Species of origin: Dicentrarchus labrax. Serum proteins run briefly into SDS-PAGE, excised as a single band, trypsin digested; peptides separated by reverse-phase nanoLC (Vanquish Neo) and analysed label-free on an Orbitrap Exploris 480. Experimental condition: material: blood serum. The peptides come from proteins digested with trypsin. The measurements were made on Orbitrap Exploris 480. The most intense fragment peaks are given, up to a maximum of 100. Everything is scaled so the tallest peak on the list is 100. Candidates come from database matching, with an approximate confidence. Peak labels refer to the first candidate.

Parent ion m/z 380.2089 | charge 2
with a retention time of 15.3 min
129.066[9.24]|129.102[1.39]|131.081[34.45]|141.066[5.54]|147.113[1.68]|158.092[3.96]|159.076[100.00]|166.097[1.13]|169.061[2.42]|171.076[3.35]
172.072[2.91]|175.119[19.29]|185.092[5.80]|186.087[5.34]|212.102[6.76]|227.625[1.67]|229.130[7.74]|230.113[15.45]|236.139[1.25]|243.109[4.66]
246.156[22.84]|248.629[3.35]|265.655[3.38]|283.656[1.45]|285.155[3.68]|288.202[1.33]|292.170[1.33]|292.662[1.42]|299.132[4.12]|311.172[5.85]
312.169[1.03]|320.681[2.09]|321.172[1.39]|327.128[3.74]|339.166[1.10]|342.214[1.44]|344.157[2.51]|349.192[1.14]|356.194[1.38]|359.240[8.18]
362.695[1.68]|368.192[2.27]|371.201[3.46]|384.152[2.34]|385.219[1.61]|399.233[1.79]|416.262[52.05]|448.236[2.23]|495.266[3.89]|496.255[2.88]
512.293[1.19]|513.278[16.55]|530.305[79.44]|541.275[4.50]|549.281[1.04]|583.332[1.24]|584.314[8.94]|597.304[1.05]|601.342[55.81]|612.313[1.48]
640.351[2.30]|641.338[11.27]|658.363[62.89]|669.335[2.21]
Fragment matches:
ion	m/z
GA internal	129.066
a2	131.081
b2-18	141.066
y1-17	158.092
b2	159.076
NG internal	172.072
y1	175.119
AN internal	186.087
b3-18	212.102
y2-17	229.130
b3	230.113
GAN internal	243.109
y2	246.156
y5(2+)	265.655
NGI internal	285.155
y6-17(2+)	292.662
y7-17(2+)	321.172
b4-17	327.128
y3-17	342.214
b4	344.157
ANGI internal	356.194
y3	359.240
parent-18(2+)	371.201
b5-17	384.152
y4-17	399.233
y4	416.262
b6-18	496.255
y5-17	513.278
y5	530.305
y6-17	584.314
y6	601.342
y7-17	641.338
y7	658.363
Matches:
1. TGANGIAR: near certain
Molecular formula: C30H54N12O11
Bond coverage: 7 of 7
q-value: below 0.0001
Protein match: Complement C3 (LOC127354389, A0A8C4HN87)
Residues: 401-408
Order not shown by the fragments: none